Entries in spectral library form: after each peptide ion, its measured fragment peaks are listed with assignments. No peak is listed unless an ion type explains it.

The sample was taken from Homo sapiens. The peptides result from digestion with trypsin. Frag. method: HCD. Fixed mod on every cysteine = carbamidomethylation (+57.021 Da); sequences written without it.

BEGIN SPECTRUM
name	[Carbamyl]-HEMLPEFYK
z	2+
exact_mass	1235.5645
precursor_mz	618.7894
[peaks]
[120.0808] 193 (F immonium), [129.1023] 399 (y1-H2O), [130.0863] 321 (y1-NH3), [136.0759] 645 (Y immonium), [147.1130] 513 (y1), [153.0773] 533 (a1), [181.0722] 449 (b1), [199.1079] 91 (internal PE-CO)
[211.1447] 42 (internal LP), [227.1028] 541 (internal PE), [261.0905] 71 (internal EM), [283.1446] 128 (internal FY-CO), [292.1657] 68 (y2-H2O), [310.1149] 509 (b2), [310.1764] 560 (y2), [311.1398] 56 (internal FY)
[340.1876] 103 (internal LPE), [374.1714] 749 (internal PEF), [441.1548] 259 (b3), [457.2444] 548 (y3), [487.2568] 66 (internal LPEF), [554.2389] 170 (b4), [568.2775] 51 (y4-H2O), [586.2890] 112 (y4)
[665.3316] 44 (y5-H2O), [683.3402] 1000 (y5), [780.3379] 46 (b6), [796.4243] 250 (y6), [927.4647] 201 (y7), [1038.4995] 62 (y8-H2O), [1056.5101] 186 (y8)
END SPECTRUM
Confidence: secure, 99%

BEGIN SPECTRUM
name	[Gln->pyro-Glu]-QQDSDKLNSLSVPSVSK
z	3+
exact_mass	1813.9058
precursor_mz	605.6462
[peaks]
[129.1034] 175 (y1-H2O), [147.1138] 47 (y1), [159.1145] 92 (internal SV-CO), [167.0831] 110 (internal PS-H2O), [185.0935] 91 (internal PS), [187.1093] 39 (internal SV), [200.1409] 42 (internal LN-CO), [212.1046] 349 (a2)
[216.1365] 41 (y2-H2O), [228.1366] 45 (internal LN), [234.1469] 156 (y2), [240.0999] 240 (b2), [244.1312] 43 (internal DK), [259.1540] 37 (y5^2+), [266.1530] 147 (internal SVP-H2O), [284.1644] 44 (internal SVP)
[327.1318] 132 (a3), [333.2153] 83 (y3), [355.1277] 102 (b3), [371.1949] 41 (internal SVPS), [420.2476] 84 (y4), [499.2922] 90 (y5-H2O), [517.3035] 1000 (y5), [616.3721] 123 (y6)
[703.4045] 601 (y7), [780.3586] 39 (b7-H2O), [798.3712] 102 (b7), [912.4150] 84 (b8), [981.4378] 99 (b9-H2O), [999.4503] 89 (b9)
END SPECTRUM
Confidence: secure, 99%